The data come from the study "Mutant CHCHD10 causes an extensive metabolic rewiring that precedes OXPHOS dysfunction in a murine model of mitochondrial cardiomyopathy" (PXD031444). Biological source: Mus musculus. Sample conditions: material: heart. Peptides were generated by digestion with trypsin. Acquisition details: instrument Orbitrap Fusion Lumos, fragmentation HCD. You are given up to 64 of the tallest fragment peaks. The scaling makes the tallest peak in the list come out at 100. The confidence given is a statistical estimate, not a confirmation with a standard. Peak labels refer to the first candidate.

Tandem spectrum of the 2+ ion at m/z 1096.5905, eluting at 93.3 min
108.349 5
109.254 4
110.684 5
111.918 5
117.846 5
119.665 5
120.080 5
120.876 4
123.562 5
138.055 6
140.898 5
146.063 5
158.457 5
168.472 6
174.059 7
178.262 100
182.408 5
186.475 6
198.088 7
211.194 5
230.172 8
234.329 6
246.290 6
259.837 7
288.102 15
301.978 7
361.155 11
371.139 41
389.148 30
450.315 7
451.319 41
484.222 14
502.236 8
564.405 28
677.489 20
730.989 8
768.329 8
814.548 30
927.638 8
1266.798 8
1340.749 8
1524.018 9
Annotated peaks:
y1: 451.32
b3-H2O: 371.14
b3: 389.15
y4: 814.55
y2: 564.41
y3: 677.49
b2: 288.10
b4-H2O: 484.22
a3: 361.16
y5: 927.64
b4: 502.24
b1: 174.06
a1: 146.06
imm. F: 120.08
Shortlist:
#1 [+42.0106]-MNTLSEGNGTFAIHLLK[+304.2071] (secure)
Monoisotopic mass: 2191.1632 Da; Precursor error: +1.5 ppm; Share of listed intensity explained: 50%; Protein match: Leukocyte elastase inhibitor (Serpinb9, O08797); Organism: Mus musculus; Measured neutral mass: 2191.166 Da